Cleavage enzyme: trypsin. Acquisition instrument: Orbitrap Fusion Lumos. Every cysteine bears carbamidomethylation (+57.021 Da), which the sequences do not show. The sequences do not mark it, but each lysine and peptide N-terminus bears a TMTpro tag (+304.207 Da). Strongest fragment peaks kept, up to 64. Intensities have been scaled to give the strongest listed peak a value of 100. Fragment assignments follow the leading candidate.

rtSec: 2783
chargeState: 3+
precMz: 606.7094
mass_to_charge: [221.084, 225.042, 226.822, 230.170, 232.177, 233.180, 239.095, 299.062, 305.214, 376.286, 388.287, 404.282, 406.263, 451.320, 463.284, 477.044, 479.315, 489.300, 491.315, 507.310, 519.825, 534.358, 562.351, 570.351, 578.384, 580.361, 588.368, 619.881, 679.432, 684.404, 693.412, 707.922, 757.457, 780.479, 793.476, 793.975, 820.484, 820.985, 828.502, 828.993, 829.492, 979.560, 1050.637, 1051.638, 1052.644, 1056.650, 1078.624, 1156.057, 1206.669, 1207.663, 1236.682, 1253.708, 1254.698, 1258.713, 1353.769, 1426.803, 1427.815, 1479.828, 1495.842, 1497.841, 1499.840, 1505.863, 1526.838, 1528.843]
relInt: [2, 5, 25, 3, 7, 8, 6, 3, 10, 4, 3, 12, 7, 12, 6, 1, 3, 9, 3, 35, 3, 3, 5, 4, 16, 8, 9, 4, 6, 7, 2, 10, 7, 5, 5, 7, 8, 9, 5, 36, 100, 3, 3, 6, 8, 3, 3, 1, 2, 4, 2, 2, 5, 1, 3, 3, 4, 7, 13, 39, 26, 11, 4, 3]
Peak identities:
451.320	y(1) +K
580.361	y(2) +E
679.432	y(3) +V
780.479	y(4) +T
707.922	y(7)^2+ +SDK
404.282	b(1) +V
491.315	b(2) +S
519.825	b(4)^2+ +DK
570.351	b(5)^2+ +T
619.881	b(6)^2+ +V
684.404	b(7)^2+ +E
562.351	y(2)-H2O
376.286	a(1)
305.214	intact tag
Proposed peptides:
1) VSDKTVEK [good]
Modified residues: only the fixed ones; Precursor mass error: -0.9 ppm; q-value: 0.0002